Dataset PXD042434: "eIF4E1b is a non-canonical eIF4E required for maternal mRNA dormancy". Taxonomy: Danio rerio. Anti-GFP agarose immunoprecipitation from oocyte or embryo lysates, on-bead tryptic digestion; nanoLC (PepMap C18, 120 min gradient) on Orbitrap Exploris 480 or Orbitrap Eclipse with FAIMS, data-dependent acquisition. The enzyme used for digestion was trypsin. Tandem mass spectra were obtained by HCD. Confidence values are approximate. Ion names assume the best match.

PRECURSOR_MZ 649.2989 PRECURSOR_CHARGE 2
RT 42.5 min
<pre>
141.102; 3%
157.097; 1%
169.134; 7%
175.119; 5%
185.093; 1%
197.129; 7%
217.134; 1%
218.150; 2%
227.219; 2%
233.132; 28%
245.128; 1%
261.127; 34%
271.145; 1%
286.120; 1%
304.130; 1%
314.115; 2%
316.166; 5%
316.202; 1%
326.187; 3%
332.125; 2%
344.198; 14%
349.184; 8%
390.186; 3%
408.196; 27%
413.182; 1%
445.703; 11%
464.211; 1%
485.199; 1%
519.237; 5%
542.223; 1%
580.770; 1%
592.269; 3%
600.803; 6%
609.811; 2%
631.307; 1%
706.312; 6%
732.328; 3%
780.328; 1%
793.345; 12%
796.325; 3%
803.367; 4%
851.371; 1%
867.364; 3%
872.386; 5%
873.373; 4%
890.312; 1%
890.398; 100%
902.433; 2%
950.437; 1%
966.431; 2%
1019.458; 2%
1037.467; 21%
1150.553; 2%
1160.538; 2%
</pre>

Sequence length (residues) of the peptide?
12 amino acid residues.

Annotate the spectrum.
175.119,y1
349.184,y3
464.211,y4
793.345,y8
890.398,y9
445.703,y9++
1037.467,y10
519.237,y10++
1150.553,y11
261.127,b2
408.196,b3
245.128,y2-NH3
872.386,y9-H2O
873.373,y9-NH3
1019.458,y10-H2O
197.129,b2-CH4SO
344.198,b3-CH4SO
390.186,b3-H2O
233.132,a2
157.097,int. PS-CO
185.093,int. PS
542.223,int. PSGGQD

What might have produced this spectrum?
M(ox)LFPSGGQDSSR 99%

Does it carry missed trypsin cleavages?
Zero missed sites.

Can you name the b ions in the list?
b2 and b3.

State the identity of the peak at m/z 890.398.
At m/z 890.398: y9, corresponding to the last 9 residues (PSGGQDSSR), charge 1+.